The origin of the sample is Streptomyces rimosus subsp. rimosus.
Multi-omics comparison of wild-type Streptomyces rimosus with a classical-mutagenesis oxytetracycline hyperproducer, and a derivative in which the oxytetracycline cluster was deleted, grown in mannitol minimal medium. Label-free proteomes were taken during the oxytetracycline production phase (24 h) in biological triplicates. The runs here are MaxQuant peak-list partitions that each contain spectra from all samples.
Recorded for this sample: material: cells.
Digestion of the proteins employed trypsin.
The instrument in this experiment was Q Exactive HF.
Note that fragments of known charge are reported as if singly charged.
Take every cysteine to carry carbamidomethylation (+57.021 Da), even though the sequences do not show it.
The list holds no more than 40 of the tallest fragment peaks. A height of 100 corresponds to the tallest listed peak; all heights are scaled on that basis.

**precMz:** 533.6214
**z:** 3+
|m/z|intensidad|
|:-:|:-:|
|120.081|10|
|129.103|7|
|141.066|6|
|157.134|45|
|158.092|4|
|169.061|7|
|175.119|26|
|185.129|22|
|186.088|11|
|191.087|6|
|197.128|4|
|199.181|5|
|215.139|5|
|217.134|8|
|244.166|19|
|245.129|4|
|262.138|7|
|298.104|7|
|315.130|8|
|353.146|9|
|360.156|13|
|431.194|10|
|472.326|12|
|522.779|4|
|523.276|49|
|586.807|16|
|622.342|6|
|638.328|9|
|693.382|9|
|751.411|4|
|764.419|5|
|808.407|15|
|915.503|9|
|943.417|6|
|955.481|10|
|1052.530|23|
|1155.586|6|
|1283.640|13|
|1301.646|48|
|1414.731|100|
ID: ALLEQEGRDDLALR (confidence 99%)
Modifications: none
Bonds covered: 8 of 13
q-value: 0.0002
Measured neutral mass: 1597.842 Da
Residues the ladder does not order: G7-D10, L11-L13
Peak annotations: 1414.73 -> y12+; 1301.65 -> y11+; 157.13 -> a2+; 175.12 -> y1+; 185.13 -> b2+; 586.81 -> y10++; 1283.64 -> y11-H2O+; 472.33 -> y4+; 915.50 -> y8+; 315.13 -> internal QEG; 1155.59 -> y10-NH3+; 764.42 -> y13++; 158.09 -> y1-NH3+; 522.78 -> y9++